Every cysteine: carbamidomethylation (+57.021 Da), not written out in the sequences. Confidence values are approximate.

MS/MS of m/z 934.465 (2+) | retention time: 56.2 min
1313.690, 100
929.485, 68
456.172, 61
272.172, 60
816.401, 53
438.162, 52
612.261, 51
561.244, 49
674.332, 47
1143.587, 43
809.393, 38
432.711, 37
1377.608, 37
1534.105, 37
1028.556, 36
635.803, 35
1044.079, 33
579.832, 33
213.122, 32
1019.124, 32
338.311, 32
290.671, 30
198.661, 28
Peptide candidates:
* [Gln->pyro-Glu]-QGETGVGLDVLAALCEPR (0.99)
Modified residues: cyclisation to pyroglutamate on the N-terminus
Formula: C79H130N22O28S
Intensity explained: 61%
Bond coverage: 10 of 17
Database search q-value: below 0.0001
Neutral mass: 1866.915 Da
Ions assigned: 1313.690 y12, 929.485 y8, 456.172 b5, 272.172 y2, 816.401 y7, 438.162 b5-H2O, 612.261 b7, 561.244 y4, 674.332 y5, 1143.587 y10, 1028.556 y9

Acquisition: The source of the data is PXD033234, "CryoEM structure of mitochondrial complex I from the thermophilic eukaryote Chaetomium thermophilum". The material is from Thermochaetoides thermophila. Conditions of this sample: material: purified mitochondrial complex I. Cleavage enzyme: trypsin. MS2 spectra: HCD, acquired on Orbitrap Fusion Lumos.